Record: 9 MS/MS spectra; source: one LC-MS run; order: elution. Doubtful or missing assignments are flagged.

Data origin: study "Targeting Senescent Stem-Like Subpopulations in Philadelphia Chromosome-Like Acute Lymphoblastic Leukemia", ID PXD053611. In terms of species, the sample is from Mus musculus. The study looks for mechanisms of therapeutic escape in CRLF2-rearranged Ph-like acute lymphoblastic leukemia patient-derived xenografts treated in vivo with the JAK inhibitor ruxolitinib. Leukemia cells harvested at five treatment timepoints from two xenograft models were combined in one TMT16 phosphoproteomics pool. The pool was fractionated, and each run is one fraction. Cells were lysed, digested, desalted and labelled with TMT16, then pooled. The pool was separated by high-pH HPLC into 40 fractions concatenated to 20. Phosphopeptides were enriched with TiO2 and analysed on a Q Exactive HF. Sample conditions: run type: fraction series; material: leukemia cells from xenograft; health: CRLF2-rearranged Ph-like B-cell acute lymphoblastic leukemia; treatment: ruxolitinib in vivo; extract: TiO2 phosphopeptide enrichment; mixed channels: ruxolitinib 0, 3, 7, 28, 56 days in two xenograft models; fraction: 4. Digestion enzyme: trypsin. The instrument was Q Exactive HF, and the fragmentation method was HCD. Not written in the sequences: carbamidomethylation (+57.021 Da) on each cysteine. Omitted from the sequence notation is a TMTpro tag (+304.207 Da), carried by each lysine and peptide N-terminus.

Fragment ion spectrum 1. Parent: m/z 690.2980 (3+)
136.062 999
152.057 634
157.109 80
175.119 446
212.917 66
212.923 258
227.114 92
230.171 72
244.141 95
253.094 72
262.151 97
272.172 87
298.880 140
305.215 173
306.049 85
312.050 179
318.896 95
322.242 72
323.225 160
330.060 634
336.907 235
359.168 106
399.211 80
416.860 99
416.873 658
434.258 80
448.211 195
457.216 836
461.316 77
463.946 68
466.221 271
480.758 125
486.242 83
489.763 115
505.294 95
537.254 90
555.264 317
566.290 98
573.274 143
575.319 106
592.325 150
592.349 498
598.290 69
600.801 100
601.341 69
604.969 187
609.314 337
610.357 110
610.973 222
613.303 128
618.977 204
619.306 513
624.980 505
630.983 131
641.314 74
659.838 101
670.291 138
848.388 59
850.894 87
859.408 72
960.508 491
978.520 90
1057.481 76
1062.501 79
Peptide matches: {"S(+79.97)RESVDSRDS(+79.97)SHSR": "fair, 65%", "S(+79.97)RESVDS(+79.97)RDSSHSR": "speculative, 20%", "SRES(+79.97)VDSRDS(+79.97)SHSR": "speculative, 5%"}
The peaks do not settle the modification site.
Fragment matches (top candidate): 157.11 y1-H2O, 175.12 y1, 244.14 y2-H2O, 262.15 y2, 305.22 tag ion, 359.17 int. DSR, 399.21 y3, 457.22 y8-H3PO4++, 480.76 b6-H3PO4++, 486.24 y4, 555.26 y5-H3PO4, 659.84 b9-H3PO4++, 670.29 y6-H3PO4, 960.51 b6-H3PO4

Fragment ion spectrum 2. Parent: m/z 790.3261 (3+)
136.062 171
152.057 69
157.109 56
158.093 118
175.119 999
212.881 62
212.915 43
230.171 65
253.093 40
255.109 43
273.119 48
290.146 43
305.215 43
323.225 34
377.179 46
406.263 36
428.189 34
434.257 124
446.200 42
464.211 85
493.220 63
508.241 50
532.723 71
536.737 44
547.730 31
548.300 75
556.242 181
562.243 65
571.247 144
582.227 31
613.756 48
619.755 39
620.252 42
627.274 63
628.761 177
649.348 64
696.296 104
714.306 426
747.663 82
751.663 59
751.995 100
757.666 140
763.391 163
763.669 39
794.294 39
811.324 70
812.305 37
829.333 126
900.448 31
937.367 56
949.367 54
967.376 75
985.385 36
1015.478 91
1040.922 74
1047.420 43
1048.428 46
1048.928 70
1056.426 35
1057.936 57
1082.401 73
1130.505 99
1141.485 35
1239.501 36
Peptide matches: {"ENTNHDDS(+79.97)SRDSYSSDR": "good, 85%", "ENTNHDDSS(+79.97)RDSYSSDR": "speculative, 10%"}
The peaks do not settle the modification site.
Fragment matches (top candidate): 157.11 y1-H2O, 158.09 y1-NH3, 175.12 y1, 253.09 int. HD, 273.12 y2-NH3, 290.15 y2, 305.22 tag ion, 377.18 y3, 406.26 a1, 434.26 b1, 446.20 y4-H2O, 464.21 y4, 493.22 y8++, 508.24 b6++, 536.74 y9++, 548.30 b2, 571.25 y10-H3PO4++, 627.27 y5, 628.76 y11-H3PO4++, 649.35 b3, 696.30 y6-H2O, 714.31 y6, 757.67 parent-H3PO4+++, 763.39 b4, 811.32 y7-H2O, 812.31 y7-NH3, 829.33 y7, 900.45 b5, 1015.48 b6, 1130.51 b7, 1141.49 y10-H3PO4

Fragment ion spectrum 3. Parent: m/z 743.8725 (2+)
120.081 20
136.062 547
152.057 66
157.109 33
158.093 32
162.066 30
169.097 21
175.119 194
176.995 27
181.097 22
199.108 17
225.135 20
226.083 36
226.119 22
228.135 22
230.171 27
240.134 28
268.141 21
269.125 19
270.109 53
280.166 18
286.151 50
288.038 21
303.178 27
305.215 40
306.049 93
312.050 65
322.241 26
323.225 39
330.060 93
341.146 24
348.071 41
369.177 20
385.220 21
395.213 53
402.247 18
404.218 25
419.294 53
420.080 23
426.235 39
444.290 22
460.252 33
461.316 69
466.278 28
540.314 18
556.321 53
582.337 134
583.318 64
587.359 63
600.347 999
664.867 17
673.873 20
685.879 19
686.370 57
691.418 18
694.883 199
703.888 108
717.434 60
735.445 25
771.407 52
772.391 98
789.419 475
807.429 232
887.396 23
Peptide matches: {"RGS(+79.97)SDPTVQR": "fair, 70%", "RGSS(+79.97)DPTVQR": "speculative, 25%"}
The peaks do not settle the modification site.
Fragment matches (top candidate): 157.11 y1-H2O, 158.09 y1-NH3, 175.12 y1, 181.10 int. PT-H2O, 199.11 int. PT, 228.14 int. VQ, 286.15 y2-NH3, 303.18 y2, 305.22 tag ion, 385.22 y3-NH3, 395.21 b5-H3PO4++, 402.25 y3, 426.24 int. PTVQ, 461.32 b1, 582.34 y5-H2O, 583.32 y5-NH3, 587.36 b3-H3PO4, 600.35 y5, 694.88 parent-H3PO4++, 789.42 b5-H3PO4, 887.40 b5

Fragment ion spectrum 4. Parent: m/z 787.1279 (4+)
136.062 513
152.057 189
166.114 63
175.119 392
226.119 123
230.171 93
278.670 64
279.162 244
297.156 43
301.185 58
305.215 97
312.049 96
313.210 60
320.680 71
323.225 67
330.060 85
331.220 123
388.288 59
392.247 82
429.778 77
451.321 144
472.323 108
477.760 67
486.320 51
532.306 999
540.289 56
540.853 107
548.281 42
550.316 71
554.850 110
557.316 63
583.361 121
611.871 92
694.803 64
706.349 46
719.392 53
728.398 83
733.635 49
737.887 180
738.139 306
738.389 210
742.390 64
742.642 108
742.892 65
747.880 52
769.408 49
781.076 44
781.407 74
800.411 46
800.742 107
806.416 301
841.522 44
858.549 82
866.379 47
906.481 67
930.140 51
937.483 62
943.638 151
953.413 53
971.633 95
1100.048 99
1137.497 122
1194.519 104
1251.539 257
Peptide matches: {"RVLGQLHGGPSSCSATGTNRS(+79.97)DQYGR": "speculative, 30%", "RVLGQLHGGPSSCSATGT(+79.97)NRSDQYGR": "speculative, 15%", "RVLGQLHGGPSSCSATGTNRSDQY(+79.97)GR": "speculative, 15%", "RVLGQLHGGPSSCSAT(+79.97)GTNRSDQYGR": "speculative, 10%"}
The peaks do not settle the modification site.
Fragment matches (top candidate): 175.12 y1, 305.22 tag ion, 429.78 b5++, 486.32 b6++, 554.85 b7++, 583.36 b8++, 611.87 b9++, 781.08 b20+++, 781.41 b20+++ isotope, 841.52 b5-NH3, 858.55 b5, 906.48 b15++, 943.64 a6, 971.63 b6

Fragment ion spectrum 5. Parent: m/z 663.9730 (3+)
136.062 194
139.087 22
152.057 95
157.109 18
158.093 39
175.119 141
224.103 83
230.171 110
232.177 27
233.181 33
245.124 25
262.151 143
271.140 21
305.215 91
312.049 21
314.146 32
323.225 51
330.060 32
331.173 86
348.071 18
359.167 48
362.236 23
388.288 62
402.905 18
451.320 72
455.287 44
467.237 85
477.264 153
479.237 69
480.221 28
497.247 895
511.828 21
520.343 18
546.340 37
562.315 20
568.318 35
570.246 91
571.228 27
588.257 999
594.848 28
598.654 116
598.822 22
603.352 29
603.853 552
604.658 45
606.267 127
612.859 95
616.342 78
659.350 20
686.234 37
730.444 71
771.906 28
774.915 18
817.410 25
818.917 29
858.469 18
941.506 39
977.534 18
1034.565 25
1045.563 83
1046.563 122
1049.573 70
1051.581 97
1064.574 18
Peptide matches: {"GDKLS(+79.97)DPCS(+79.97)SR": "firm, 98%"}
Fragment matches: 157.11 y1-H2O, 158.09 y1-NH3, 175.12 y1, 245.12 y2-NH3, 262.15 y2, 305.22 tag ion, 331.17 y3-H3PO4, 362.24 b1, 455.29 b3++, 477.26 b2, 511.83 b4++, 546.34 b5-H3PO4++, 588.26 y5-H3PO4, 603.85 b6-H3PO4++, 686.23 y5

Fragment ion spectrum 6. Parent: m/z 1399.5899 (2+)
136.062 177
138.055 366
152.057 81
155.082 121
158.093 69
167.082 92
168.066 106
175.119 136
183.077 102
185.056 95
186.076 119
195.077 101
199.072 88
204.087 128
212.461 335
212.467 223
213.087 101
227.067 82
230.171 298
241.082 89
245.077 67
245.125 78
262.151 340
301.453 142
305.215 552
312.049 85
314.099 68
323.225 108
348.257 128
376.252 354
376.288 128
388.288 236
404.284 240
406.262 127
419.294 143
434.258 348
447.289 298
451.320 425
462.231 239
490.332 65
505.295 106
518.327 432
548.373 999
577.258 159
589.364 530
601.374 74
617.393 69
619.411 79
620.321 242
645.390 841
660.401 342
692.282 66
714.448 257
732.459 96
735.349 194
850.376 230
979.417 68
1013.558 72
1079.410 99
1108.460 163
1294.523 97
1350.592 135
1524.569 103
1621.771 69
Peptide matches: {"EADDDEEADDDVSEM(+15.99)PS(+79.97)PK": "good, 90%", "EADDDEEADDDVS(+79.97)EM(+15.99)PSPK": "speculative, 10%"}
The peaks do not settle the modification site.
Fragment matches (top candidate): 305.22 tag ion, 406.26 a1, 434.26 b1, 451.32 y1, 505.30 b2, 548.37 y2, 617.39 y3-H3PO4, 620.32 b3, 714.45 y4-H3PO4, 735.35 b4, 850.38 b5, 979.42 b6, 1108.46 b7, 1294.52 b9, 1350.59 parent-H3PO4++, 1524.57 b11

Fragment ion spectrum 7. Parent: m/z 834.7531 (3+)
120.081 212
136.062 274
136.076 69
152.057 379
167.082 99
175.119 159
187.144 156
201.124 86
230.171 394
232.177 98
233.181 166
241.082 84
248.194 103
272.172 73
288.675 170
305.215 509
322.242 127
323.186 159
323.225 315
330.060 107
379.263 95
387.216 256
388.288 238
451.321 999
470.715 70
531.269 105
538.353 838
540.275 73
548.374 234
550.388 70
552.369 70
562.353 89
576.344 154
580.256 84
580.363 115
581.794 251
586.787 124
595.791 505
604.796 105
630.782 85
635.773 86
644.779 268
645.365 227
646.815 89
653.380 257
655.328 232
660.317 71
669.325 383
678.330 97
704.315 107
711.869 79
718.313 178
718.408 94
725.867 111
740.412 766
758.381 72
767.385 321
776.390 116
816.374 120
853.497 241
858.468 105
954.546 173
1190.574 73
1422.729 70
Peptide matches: {"RDS(+79.97)QSSNEFLTISDSK": "firm, 98%"}
Fragment matches: 120.08 imm(F), 201.12 int. IS, 288.68 b2++, 305.22 tag ion, 323.19 b3-H3PO4++, 387.22 b4-H3PO4++, 451.32 y1, 470.72 b5-H2O++, 531.27 b7-H3PO4++, 538.35 y2, 576.34 b2, 580.26 b7++, 595.79 b8-H3PO4++, 635.77 b8-H2O++, 644.78 b8++, 645.37 b3-H3PO4, 653.38 y3, 669.33 b9-H3PO4++, 718.31 b9++, 725.87 b10-H3PO4++, 740.41 y4, 776.39 b11-H3PO4++, 816.37 b11-H2O++, 853.50 y5, 954.55 y6, 1190.57 b8-H3PO4

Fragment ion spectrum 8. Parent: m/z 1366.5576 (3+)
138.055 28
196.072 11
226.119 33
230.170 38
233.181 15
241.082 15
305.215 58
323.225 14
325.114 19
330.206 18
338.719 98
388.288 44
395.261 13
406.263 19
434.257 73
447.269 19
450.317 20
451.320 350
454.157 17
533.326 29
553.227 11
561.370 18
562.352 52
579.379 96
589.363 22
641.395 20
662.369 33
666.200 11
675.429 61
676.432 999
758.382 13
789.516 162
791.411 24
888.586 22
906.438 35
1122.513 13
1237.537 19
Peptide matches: {"EVEEDSEDEEM(+15.99)S(+79.97)EDEDDS(+79.97)SGEEEVVIPQK": "speculative, 30%", "EVEEDSEDEEM(+15.99)S(+79.97)EDEDDSS(+79.97)GEEEVVIPQK": "speculative, 30%", "EVEEDSEDEEM(+15.99)SEDEDDS(+79.97)S(+79.97)GEEEVVIPQK": "speculative, 30%"}
The peaks do not settle the modification site.
Fragment matches (top candidate): 226.12 int. PQ, 305.22 tag ion, 330.21 y3-NH3++, 338.72 y3++, 395.26 y4++, 406.26 a1, 434.26 b1, 451.32 y1, 533.33 b2, 561.37 y2-H2O, 562.35 y2-NH3, 579.38 y2, 662.37 b3, 676.43 y3, 789.52 y4, 791.41 b4, 888.59 y5, 906.44 b5, 1122.51 b7, 1237.54 b8

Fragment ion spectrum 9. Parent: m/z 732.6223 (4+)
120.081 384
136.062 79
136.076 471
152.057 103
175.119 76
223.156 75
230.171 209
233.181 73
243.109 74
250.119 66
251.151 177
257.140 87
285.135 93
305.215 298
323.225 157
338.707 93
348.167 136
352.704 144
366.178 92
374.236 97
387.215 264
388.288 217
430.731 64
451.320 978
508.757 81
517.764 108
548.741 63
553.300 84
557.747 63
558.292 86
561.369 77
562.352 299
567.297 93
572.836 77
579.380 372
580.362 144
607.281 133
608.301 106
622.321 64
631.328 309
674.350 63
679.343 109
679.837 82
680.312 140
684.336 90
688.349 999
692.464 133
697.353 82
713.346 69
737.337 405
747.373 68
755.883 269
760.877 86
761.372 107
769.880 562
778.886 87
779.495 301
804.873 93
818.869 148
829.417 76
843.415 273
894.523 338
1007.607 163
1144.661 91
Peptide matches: {"RNES(+79.97)SSSVQNYFHLDSLQK": "good, 90%", "RNESS(+79.97)SSVQNYFHLDSLQK": "speculative, 5%"}
The peaks do not settle the modification site.
Fragment matches (top candidate): 120.08 imm(F), 136.08 imm(Y), 223.16 int. HL-CO, 243.11 int. QN, 251.15 int. HL, 257.14 int. FH-CO, 285.14 int. FH, 305.22 tag ion, 352.70 b3++, 366.18 int. HLD, 387.22 b4-H3PO4++, 430.73 b5-H3PO4++, 451.32 y1, 517.76 b7-H3PO4++, 557.75 b7-H2O++, 561.37 y2-H2O, 562.35 y2-NH3, 567.30 b8-H3PO4++, 572.84 y7++, 579.38 y2, 607.28 b8-H2O++, 631.33 b9-H3PO4++, 680.31 b9++, 688.35 b10-H3PO4++, 692.46 y3, 737.34 b10++, 769.88 b11-H3PO4++, 779.50 y4, 818.87 b11++, 843.42 b12-H3PO4++, 894.52 y5, 1007.61 y6, 1144.66 y7